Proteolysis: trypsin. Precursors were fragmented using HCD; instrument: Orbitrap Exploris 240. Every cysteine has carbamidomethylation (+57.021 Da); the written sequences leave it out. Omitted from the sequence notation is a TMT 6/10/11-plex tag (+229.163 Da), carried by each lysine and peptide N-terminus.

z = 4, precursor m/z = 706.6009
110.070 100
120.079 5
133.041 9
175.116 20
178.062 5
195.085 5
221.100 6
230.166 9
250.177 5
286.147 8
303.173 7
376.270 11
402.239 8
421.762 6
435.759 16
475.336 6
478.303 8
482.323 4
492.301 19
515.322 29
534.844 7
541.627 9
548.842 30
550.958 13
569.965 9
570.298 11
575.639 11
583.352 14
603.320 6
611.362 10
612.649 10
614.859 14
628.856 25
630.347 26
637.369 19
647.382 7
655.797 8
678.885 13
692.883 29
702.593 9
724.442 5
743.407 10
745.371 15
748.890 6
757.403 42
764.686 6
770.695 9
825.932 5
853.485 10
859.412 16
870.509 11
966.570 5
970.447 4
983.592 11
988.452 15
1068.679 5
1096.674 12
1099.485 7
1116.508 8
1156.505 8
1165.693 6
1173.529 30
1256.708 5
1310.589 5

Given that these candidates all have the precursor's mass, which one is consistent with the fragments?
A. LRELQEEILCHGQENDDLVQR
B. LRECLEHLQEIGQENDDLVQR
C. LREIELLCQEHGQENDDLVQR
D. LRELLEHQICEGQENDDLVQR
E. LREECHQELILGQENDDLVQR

C fits best. The b and y ion matches total 18 for A, 15 for B, 27 for C, 17 for D and 15 for E.

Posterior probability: 0.99
Ions assigned: 175.12 = y1, 303.17 = y2, 402.24 = y3, 515.32 = y4, 630.35 = y5, 745.37 = y6, 859.41 = y7, 988.45 = y8, 1116.51 = y9, 1173.53 = y10, 1310.59 = y11, 655.80 = y11++, 250.18 = b2++, 870.51 = b5, 435.76 = b5++, 983.59 = b6, 492.30 = b6++, 1096.67 = b7, 548.84 = b7++, 1256.71 = b8, 628.86 = b8++, 692.88 = b9++, 757.40 = b10++, 825.93 = b11++, 550.96 = b11+++, 569.97 = b12+++, 612.65 = b13+++, 286.15 = y2-NH3, 970.45 = y8-H2O, 1099.49 = y9-NH3, 1156.51 = y10-NH3, 482.32 = b2-NH3, 611.36 = b3-NH3, 724.44 = b4-NH3, 853.49 = b5-NH3, 966.57 = b6-NH3, 748.89 = b10-NH3++, 1068.68 = a7, 195.09 = internal HG, 110.07 = Imm-H, 133.04 = Imm-C(cam), 230.17 = cleaved tag, 570.30 = b12+++ isotope